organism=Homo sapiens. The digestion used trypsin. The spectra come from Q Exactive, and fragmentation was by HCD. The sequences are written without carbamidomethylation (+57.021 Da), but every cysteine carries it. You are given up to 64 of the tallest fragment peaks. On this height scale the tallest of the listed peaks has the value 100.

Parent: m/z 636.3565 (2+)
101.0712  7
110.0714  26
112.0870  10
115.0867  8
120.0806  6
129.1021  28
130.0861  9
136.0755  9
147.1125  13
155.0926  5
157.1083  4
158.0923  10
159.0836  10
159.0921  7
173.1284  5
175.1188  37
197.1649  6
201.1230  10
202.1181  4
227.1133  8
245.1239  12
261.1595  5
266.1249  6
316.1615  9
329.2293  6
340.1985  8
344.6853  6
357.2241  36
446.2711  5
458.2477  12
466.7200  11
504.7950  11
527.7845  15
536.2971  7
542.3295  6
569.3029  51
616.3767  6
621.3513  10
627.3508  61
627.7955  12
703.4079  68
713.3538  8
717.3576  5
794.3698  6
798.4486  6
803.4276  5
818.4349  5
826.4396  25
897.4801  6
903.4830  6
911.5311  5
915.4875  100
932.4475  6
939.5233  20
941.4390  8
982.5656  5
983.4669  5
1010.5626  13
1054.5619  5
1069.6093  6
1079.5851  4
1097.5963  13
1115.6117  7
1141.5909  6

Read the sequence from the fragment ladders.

Precursor m/z = 636.3565, charge = 2+, neutral mass = 1270.698 Da.

Start at 19.018 (water plus a proton) and follow the y series from the C-terminus:
y1 175.1188: +156.1010 = R
y(n) 446.2711: +271.1523 = a gap (residues unknown)
y(n) 616.3767: +170.1056 = a gap that could be A + V, or G + L/I
y(n) 703.4079: +87.0312 = S
y(n) 818.4349: +115.0270 = D
y(n) 915.4875: +97.0526 = P
Gap between the last y ion and the whole peptide (MH+): 356.22 = a gap (residues unknown)

b fragments, read from the N-terminus, starting with one proton (1.007):
b2 201.1230: +200.1157 = a gap that could be L/I + S, or T + V
b3 357.2241: +156.1011 = R
b5 569.3029: +212.0788 = a gap that could be D + P
b7 713.3538: +144.0509 = a gap that could be G + S
b8 826.4396: +113.0858 = L/I
b9 939.5233: +113.0837 = L/I
b10 1010.5626: +71.0393 = A
b11 1097.5963: +87.0337 = S
From the final b ion to the whole peptide (MH+ minus water): 156.10 = R

Across the two ladders, b 713.3538 to the complement of y 616.3767: 57.02 = G

Combined: [gap 200.1157]RPDSGLLASR. These steps give only the mass of each gap. Mass does not tell L from I, so L stands for either.

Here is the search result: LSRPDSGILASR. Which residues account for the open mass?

LS weighs 200.116, for the gap of 200.1157.
The whole peptide comes to 1270.699 Da, against 1270.698 measured.

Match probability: 99%
Peak identities: 175.1188: y1 | 446.2711: y4 | 616.3767: y6 | 703.4079: y7 | 818.4349: y8 | 915.4875: y9 | 458.2477: y9++ | 536.2971: y10++ | 201.1230: b2 | 357.2241: b3 | 569.3029: b5 | 713.3538: b7 | 826.4396: b8 | 939.5233: b9 | 1010.5626: b10 | 1097.5963: b11 | 157.1083: y1-H2O | 158.0923: y1-NH3 | 245.1239: y2-NH3 | 316.1615: y3-NH3 | 542.3295: y5-NH3 | 897.4801: y9-H2O | 1054.5619: y10-NH3 | 527.7845: y10-NH3++ | 1141.5909: y11-NH3 | 340.1985: b3-NH3 | 1079.5851: b11-H2O | 173.1284: a2 | 329.2293: a3 | 798.4486: a8 | 911.5311: a9 | 982.5656: a10 | 627.3508: prec-H2O++ | 112.0870: immonium R-NH3